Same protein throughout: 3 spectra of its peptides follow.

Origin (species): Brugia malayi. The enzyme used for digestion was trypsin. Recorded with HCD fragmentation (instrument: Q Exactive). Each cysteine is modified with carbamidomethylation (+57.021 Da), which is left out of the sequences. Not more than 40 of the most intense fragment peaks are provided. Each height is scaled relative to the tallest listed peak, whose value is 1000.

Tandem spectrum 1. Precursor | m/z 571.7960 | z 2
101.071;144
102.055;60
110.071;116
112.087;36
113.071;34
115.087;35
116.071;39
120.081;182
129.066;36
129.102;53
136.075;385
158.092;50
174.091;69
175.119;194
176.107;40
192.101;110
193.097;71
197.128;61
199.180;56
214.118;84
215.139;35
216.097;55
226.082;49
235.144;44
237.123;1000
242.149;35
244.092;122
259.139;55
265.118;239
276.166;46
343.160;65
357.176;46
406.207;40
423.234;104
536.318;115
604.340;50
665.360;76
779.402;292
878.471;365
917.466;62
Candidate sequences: {"TYVNEIFTR": "secure, 99%"}
Ion assignments:
237.123  a2
136.075  immonium Y
878.471  y7
779.402  y6
265.118  b2
175.119  y1
120.081  immonium F
244.092  internal-NE
536.318  y4
423.234  y3
214.118  internal-VN
665.360  y5
343.160  internal-VNE
102.055  immonium E
216.097  internal-NE-CO
259.139  y2-NH3
158.092  y1-NH3
226.082  internal-NE-H2O
276.166  y2
357.176  internal-NEI
406.207  y3-NH3
112.087  immonium R-NH3

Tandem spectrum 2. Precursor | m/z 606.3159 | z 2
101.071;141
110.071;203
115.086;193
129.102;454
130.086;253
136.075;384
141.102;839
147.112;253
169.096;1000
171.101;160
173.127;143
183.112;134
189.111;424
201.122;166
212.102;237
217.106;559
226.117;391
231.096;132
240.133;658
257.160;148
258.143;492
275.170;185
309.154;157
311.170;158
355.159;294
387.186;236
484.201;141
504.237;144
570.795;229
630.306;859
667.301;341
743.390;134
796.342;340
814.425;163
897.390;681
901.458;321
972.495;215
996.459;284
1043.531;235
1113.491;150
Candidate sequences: {"APAASALPQEEK": "secure, 99%"}
Ion assignments:
169.096  b2
630.306  y5
141.102  a2
240.133  b3
258.143  y2-H2O
129.102  y1-H2O
226.117  internal-PQ
901.458  y8
355.159  internal-PQE
147.112  y1
130.086  y1-NH3
387.186  y3-H2O
1043.531  y10
570.795  y11 2+
972.495  y9
814.425  y7
311.170  b4
101.071  immonium Q
484.201  internal-PQEE
743.390  y6

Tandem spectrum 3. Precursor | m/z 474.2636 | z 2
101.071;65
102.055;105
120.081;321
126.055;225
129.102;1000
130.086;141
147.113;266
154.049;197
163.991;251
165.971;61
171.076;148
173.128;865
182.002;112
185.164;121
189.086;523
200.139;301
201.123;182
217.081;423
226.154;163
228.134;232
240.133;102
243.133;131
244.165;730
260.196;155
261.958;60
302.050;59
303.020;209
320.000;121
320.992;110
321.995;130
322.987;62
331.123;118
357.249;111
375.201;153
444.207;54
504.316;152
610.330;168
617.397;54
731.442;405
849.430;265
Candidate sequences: {"SENIFLPK": "secure, 99%"}
Ion assignments:
129.102  y1-H2O
244.165  y2
189.086  a2
217.081  b2
731.442  y6
120.081  immonium F
147.113  y1
226.154  y2-H2O
375.201  internal-NIF
504.316  y4
130.086  y1-NH3
331.123  b3
357.249  y3
102.055  immonium E
444.207  b4
617.397  y5

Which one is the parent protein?
BMA-ILE-1 (bma-ile-1, A0A0I9N661).

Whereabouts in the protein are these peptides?
SENIFLPK (218-225), APAASALPQEEK (257-268), TYVNEIFTR (402-410).

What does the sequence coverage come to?
The covered part amounts to 29 of 505 residues (6%).